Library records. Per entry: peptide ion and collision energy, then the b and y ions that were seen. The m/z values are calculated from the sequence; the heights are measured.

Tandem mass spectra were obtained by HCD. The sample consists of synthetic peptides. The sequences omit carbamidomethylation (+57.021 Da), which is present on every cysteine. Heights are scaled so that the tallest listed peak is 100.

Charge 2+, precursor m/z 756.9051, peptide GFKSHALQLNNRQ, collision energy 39
m=147.0764 h=100 y1
m=205.0972 h=18 b2
m=303.1775 h=39 y2
m=417.2205 h=16 y3
m=420.2242 h=36 b4
m=531.2634 h=40 y4
m=628.3202 h=39 b6
m=644.3475 h=44 y5
m=772.4060 h=50 y6
m=885.4901 h=93 y7
m=956.5272 h=89 y8
m=1093.5861 h=34 y9
m=1180.6182 h=38 y10

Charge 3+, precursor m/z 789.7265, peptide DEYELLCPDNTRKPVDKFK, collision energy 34
m=147.1128 h=11 y1
m=245.0768 h=100 b2
m=294.1812 h=29 y2
m=408.1401 h=33 b3
m=422.2762 h=25 y3
m=537.1827 h=27 b4
m=537.3031 h=7 y4
m=616.8591 h=12 y10²⁺
m=636.3715 h=2 y5
m=650.2668 h=4 b5
m=674.3726 h=3 y11²⁺
m=722.8990 h=43 y12²⁺
m=733.4243 h=10 y6
m=763.3509 h=2 b6
m=802.9143 h=49 y13²⁺
m=859.4564 h=27 y14²⁺
m=861.5193 h=4 y7
m=915.9984 h=23 y15²⁺
m=980.5197 h=13 y16²⁺
m=1062.0514 h=5 y17²⁺
m=1232.7109 h=3 y10
m=1444.7906 h=7 y12

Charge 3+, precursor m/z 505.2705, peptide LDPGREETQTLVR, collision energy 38
m=175.1190 h=23 y1
m=229.1183 h=10 b2
m=274.1874 h=6 y2
m=387.2714 h=8 y3
m=488.3191 h=16 y4
m=566.3094 h=2 y9²⁺
m=594.8202 h=12 y10²⁺
m=616.3777 h=5 y5
m=643.3466 h=100 y11²⁺
m=700.8600 h=1 y12²⁺
m=717.4254 h=4 y6
m=846.4680 h=2 y7
m=975.5106 h=4 y8

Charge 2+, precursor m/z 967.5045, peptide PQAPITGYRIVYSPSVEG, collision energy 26
m=205.0819 h=3 y2
m=226.1186 h=81 b2
m=297.1557 h=100 b3
m=304.1503 h=5 y3
m=488.2351 h=54 y5
m=507.2926 h=11 b5
m=575.2672 h=22 y6
m=598.8430 h=3 b11²⁺
m=608.3402 h=5 b6
m=680.3746 h=5 b12²⁺
m=723.8906 h=11 b13²⁺
m=738.3304 h=5 y7
m=772.4170 h=5 b14²⁺
m=815.9330 h=22 b15²⁺
m=819.4303 h=5 y15²⁺
m=854.9489 h=5 y16²⁺
m=865.4672 h=22 b16²⁺
m=929.9885 h=32 b17²⁺
m=950.4829 h=5 y9
m=1097.6102 h=5 b10
m=1106.5841 h=8 y10
m=1196.6786 h=22 b11
m=1269.6473 h=5 y11
m=1326.6688 h=14 y12
m=1359.7419 h=30 b12
m=1427.7166 h=16 y13
m=1446.7739 h=38 b13
m=1630.8588 h=3 b15
m=1637.8534 h=59 y15
m=1708.8905 h=27 y16

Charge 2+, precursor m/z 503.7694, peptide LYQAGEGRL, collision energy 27
m=132.1019 h=2 y1
m=266.1479 h=3 y5²⁺
m=277.1547 h=30 b2
m=345.2245 h=15 y3
m=365.6957 h=21 y7²⁺
m=405.2133 h=22 b3
m=438.2221 h=2 b8²⁺
m=447.2274 h=13 y8²⁺
m=474.2671 h=5 y4
m=476.2504 h=6 b4
m=531.2885 h=48 y5
m=602.3256 h=81 y6
m=730.3842 h=100 y7
m=893.4476 h=14 y8

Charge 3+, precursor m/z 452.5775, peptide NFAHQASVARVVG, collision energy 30
m=175.1077 h=3 y2
m=262.1186 h=7 b2
m=299.6403 h=3 b5²⁺
m=300.6950 h=3 y6²⁺
m=335.1588 h=2 b6²⁺
m=344.2110 h=1 y7²⁺
m=430.2773 h=10 y4
m=470.2146 h=3 b4
m=501.3144 h=100 y5
m=512.2883 h=22 y10²⁺
m=541.7781 h=4 b10²⁺
m=547.8069 h=20 y11²⁺
m=598.2732 h=3 b5
m=600.3828 h=49 y6
m=621.3411 h=10 y12²⁺
m=669.3104 h=3 b6
m=687.4148 h=39 y7
m=758.4519 h=26 y8
m=886.5105 h=30 y9
m=1023.5694 h=1 y10

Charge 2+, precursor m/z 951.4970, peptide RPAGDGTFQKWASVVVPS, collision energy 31
m=203.1026 h=100 y2
m=254.1611 h=11 b2
m=302.1711 h=15 y3
m=325.1983 h=7 b3
m=497.2467 h=35 b5
m=529.7725 h=6 b10²⁺
m=622.8122 h=23 b11²⁺
m=624.3428 h=3 y11²⁺
m=655.3158 h=15 b7
m=658.3307 h=53 b12²⁺
m=701.8467 h=19 b13²⁺
m=751.3810 h=61 b14²⁺
m=800.9152 h=65 b15²⁺
m=802.3842 h=32 b8
m=850.4493 h=52 b16²⁺
m=898.9758 h=4 b17²⁺
m=930.4428 h=74 b9
m=1058.5377 h=24 b10
m=1244.6171 h=13 b11
m=1315.6542 h=12 b12
m=1501.7546 h=5 b14
m=1600.8230 h=6 b15
m=1699.8915 h=5 b16

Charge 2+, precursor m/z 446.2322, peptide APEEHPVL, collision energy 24
m=132.1019 h=3 y1
m=169.0972 h=8 b2
m=231.1703 h=1 y2
m=298.1397 h=1 b3
m=328.2231 h=12 y3
m=380.6848 h=25 b7²⁺
m=410.7136 h=100 y7²⁺
m=465.2820 h=1 y4
m=564.2413 h=12 b5
m=594.3246 h=3 y5
m=661.2940 h=2 b6
m=723.3672 h=20 y6
m=760.3624 h=4 b7
m=820.4199 h=10 y7

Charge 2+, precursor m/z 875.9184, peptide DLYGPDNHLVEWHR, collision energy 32
m=175.1190 h=74 y1
m=229.1183 h=44 b2
m=312.1779 h=46 y2
m=392.1816 h=11 b3
m=449.2031 h=9 b4
m=488.7592 h=11 y7²⁺
m=498.2572 h=74 y3
m=545.7807 h=22 y8²⁺
m=603.2941 h=6 y9²⁺
m=627.2997 h=82 y4
m=651.8206 h=59 y10²⁺
m=661.2828 h=2 b6
m=680.3312 h=100 y11²⁺
m=726.3682 h=92 y5
m=761.8629 h=57 y12²⁺
m=775.3257 h=3 b7
m=818.4050 h=15 y13²⁺
m=839.4523 h=79 y6
m=912.3846 h=19 b8
m=976.5112 h=44 y7
m=1025.4686 h=15 b9
m=1090.5541 h=30 y8
m=1124.5371 h=8 b10
m=1205.5811 h=10 y9
m=1253.5797 h=8 b11
m=1302.6338 h=27 y10
m=1359.6553 h=43 y11
m=1439.6591 h=2 b12
m=1522.7186 h=10 y12
m=1576.7179 h=2 b13

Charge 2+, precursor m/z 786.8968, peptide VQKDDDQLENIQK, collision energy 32
m=147.1128 h=30 y1
m=228.1343 h=83 b2
m=275.1714 h=42 y2
m=356.2292 h=3 b3
m=388.2554 h=18 y3
m=471.2562 h=16 b4
m=471.7300 h=1 b8²⁺
m=502.2984 h=42 y4
m=536.2513 h=5 b9²⁺
m=586.2831 h=11 b5
m=593.2728 h=8 b10²⁺
m=631.3409 h=34 y5
m=649.8148 h=4 b11²⁺
m=673.3333 h=100 y11²⁺
m=701.3101 h=16 b6
m=713.8441 h=5 b12²⁺
m=737.3626 h=18 y12²⁺
m=744.4250 h=24 y6
m=829.3687 h=9 b7
m=872.4836 h=24 y7
m=942.4527 h=9 b8
m=987.5106 h=21 y8
m=1071.4952 h=26 b9
m=1102.5375 h=24 y9
m=1185.5382 h=13 b10
m=1217.5645 h=62 y10
m=1298.6223 h=10 b11
m=1345.6594 h=68 y11
m=1426.6809 h=3 b12

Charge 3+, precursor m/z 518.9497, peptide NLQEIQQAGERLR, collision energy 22
m=228.1343 h=13 b2
m=356.1928 h=4 b3
m=415.2356 h=2 y7²⁺
m=479.2649 h=7 y8²⁺
m=485.2354 h=2 b4
m=535.8069 h=11 y9²⁺
m=600.3282 h=36 y10²⁺
m=664.3575 h=100 y11²⁺
m=720.8995 h=3 y12²⁺

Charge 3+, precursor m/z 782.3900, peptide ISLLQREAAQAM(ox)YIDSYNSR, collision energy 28
m=175.1190 h=3 y1
m=201.1234 h=18 b2
m=262.1510 h=7 y2
m=314.2074 h=9 b3
m=376.1939 h=4 y3
m=491.7876 h=4 b9²⁺
m=539.2573 h=9 y4
m=555.8170 h=28 b10²⁺
m=582.7531 h=4 y9²⁺
m=591.3355 h=34 b11²⁺
m=626.2892 h=45 y5
m=664.8532 h=19 b12²⁺
m=741.3162 h=100 y6
m=746.3848 h=4 b13²⁺
m=854.4003 h=61 y7
m=895.9100 h=4 y15²⁺
m=911.5309 h=16 b8
m=959.9392 h=16 y16²⁺
m=982.5680 h=37 b9
m=1016.4813 h=16 y17²⁺
m=1017.4636 h=66 y8
m=1073.0233 h=12 y18²⁺
m=1110.6266 h=28 b10
m=1116.5393 h=15 y19²⁺
m=1164.4990 h=16 y9
m=1181.6637 h=18 b11
m=1235.5361 h=12 y10

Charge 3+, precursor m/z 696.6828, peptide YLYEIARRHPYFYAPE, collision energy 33
m=148.0604 h=10 y1
m=245.1132 h=100 y2
m=277.1547 h=5 b2
m=316.1503 h=3 y3
m=569.2606 h=2 b4
m=601.8251 h=3 b9²⁺
m=731.8831 h=4 b11²⁺
m=760.3939 h=2 y12²⁺
m=805.4174 h=14 b12²⁺
m=886.9490 h=31 b13²⁺
m=906.4468 h=9 y14²⁺
m=909.4828 h=17 b7
m=922.4676 h=31 b14²⁺
m=962.9888 h=2 y15²⁺
m=1065.5840 h=1 b8

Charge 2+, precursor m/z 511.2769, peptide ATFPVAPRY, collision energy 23
m=173.0921 h=6 b2
m=182.0812 h=1 y1
m=320.1605 h=3 b3
m=351.7003 h=100 y6²⁺
m=417.2133 h=2 b4
m=425.2345 h=73 y7²⁺
m=435.2350 h=6 y3
m=506.2722 h=10 y4
m=587.3188 h=1 b6
m=605.3406 h=9 y5
m=702.3933 h=100 y6
m=849.4617 h=12 y7